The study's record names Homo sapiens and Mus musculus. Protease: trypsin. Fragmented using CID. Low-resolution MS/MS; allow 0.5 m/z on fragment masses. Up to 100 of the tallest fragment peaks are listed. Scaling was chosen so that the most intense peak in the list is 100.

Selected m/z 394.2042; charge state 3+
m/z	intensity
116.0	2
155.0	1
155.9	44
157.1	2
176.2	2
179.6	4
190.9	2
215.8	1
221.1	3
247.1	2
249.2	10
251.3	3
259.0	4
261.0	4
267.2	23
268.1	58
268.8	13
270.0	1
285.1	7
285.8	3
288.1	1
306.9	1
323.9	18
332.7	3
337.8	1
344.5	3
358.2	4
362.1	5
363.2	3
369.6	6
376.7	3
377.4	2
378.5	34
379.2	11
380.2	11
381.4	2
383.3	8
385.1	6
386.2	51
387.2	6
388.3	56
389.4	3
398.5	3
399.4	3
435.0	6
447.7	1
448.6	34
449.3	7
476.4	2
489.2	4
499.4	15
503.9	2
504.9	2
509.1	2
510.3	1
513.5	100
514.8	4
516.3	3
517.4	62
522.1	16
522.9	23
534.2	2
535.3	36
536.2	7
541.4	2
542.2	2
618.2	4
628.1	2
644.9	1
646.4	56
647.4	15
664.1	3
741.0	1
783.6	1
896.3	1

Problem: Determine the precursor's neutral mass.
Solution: 1179.591 Da = 3 × (m/z − 1.00728).

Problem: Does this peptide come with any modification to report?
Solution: Yes, this peptide has a TMT 6/10/11-plex tag on the N-terminus.

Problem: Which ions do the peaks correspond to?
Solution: y1 155.9 | y2-H2O 267.2 | y4^2+ 268.1 | y2 285.1 | b4^2+ 323.9 | y5^2+ 332.7 | b2 386.2 | b2 M+1 387.2 | precursor-H2O^3+ 388.3 | b6^2+ 448.6 | b3-H2O 499.4 | b7^2+ 513.5 | b3 517.4 | y4 535.3 | y4 M+1 536.2 | b4 646.4 | b4 M+1 647.4

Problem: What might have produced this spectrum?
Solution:
1. (+229.16)-GVMEHLEH (99%)

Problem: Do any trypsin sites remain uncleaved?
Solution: Zero.

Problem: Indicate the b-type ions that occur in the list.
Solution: b2, b3, b4, b6 and b7.

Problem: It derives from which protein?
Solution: Spectrin beta chain, erythrocytic (Sptb, P15508, Mus musculus), residues 789 to 796.